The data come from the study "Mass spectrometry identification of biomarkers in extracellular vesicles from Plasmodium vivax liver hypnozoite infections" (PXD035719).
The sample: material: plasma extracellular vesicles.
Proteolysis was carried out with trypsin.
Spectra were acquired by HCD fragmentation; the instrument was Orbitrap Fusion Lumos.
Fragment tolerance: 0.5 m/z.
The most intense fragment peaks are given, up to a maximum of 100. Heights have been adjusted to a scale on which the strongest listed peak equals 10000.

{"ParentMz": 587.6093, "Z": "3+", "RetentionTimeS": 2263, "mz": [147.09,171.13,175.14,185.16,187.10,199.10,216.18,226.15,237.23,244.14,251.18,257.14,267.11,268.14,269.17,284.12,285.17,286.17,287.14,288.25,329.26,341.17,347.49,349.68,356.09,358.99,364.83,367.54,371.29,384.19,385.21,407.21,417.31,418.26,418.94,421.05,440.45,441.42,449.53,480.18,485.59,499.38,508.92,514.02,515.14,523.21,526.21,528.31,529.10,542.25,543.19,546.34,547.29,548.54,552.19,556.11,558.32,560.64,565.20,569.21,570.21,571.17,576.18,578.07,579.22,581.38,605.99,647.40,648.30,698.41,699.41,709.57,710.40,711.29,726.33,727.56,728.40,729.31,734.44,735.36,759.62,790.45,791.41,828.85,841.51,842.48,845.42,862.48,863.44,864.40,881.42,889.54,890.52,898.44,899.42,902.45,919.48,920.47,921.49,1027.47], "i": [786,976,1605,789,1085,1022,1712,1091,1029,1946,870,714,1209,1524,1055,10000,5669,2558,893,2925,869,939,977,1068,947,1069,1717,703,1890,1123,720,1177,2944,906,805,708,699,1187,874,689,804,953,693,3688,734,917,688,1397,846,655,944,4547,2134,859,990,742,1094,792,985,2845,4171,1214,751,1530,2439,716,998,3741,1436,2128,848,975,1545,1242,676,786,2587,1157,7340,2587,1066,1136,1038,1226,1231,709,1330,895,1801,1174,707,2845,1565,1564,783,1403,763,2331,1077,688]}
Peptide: NEVHTM[Oxidation]LGQ[Deamidated]STEEIR
Probability correct: 98%
PTMs: oxidation on M6 and deamidation on Q9
Chemical formula: C71H117N21O29S
Theoretical neutral mass: 1759.8047 Da
Precursor error: +0.8 ppm
Matched intensity: 39%
Bond coverage: 12 of 14
Observed mass: 1759.806 Da
Ions assigned:
y6 734.44
y4 546.34
y5 647.40
b9++ 514.02
y3 417.31
y2 288.25
b6 728.40
y6 iso1 735.36
y8 920.47
y4 iso1 547.29
b2 244.14
y7 863.44
b6++ 364.83
a2 216.18
y1 175.14
b8 898.44
y5 iso1 648.30
y4-H2O 528.31
b7 841.51
y7 iso1 864.40
b6 iso1 729.31
b2-H2O 226.15
y8 iso1 921.49
y13++ 759.62
y3 iso1 418.26
b8 iso1 899.42
b5 581.38
b7 iso1 842.48
b8-NH3 881.42
b4 480.18
b9 1027.47